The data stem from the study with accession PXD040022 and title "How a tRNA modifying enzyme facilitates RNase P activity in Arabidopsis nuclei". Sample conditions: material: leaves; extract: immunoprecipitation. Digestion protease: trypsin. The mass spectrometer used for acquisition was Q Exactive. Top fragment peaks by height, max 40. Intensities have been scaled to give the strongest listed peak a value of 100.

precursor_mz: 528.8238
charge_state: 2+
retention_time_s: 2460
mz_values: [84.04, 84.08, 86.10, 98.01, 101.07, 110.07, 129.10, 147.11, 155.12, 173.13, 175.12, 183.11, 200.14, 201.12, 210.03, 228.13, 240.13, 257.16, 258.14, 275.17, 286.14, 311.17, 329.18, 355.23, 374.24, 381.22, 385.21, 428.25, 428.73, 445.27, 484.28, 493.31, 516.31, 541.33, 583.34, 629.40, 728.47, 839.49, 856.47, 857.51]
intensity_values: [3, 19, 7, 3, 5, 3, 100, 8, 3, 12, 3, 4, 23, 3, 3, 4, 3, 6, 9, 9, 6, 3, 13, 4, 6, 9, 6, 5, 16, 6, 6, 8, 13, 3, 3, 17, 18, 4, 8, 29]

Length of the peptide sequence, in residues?
The peptide has 10 residues.

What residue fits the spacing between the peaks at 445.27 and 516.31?
Delta = 71.04; match: alanine (A) (residue mass 71.04).

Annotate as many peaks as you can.
y1 +K (147.11); y2 +Q (275.17); y3 +V (374.24); y4 +A (445.27); y5 +A (516.31); y6 +I (629.40); y7 +V (728.47); y8 +E (857.51); y9++ +K (493.31); b2 +AK (200.14); b3 +E (329.18); b4 +V (428.25); b5 +I (541.33); y1-H2O (129.10); y2-H2O (257.16); y2-NH3 (258.14); y8-H2O (839.49); b2-NH3 (183.11); b3-H2O (311.17); internal VQ (228.13); internal VIAA (355.23); immonium E-H2O (84.04); immonium K-NH3 (84.08); immonium L/I (86.10); immonium Q (101.07)

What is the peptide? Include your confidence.
AKEVIAAVQK, probability 0.99

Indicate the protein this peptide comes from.
Small ribosomal subunit protein uS5c (LOC104236721, A0A1U7XA87, Nicotiana sylvestris), residues 183 to 192 (shared; other genes: 2).

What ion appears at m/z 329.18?
m/z 329.18 = b3; the first 3 residues (AKE), charge 1+.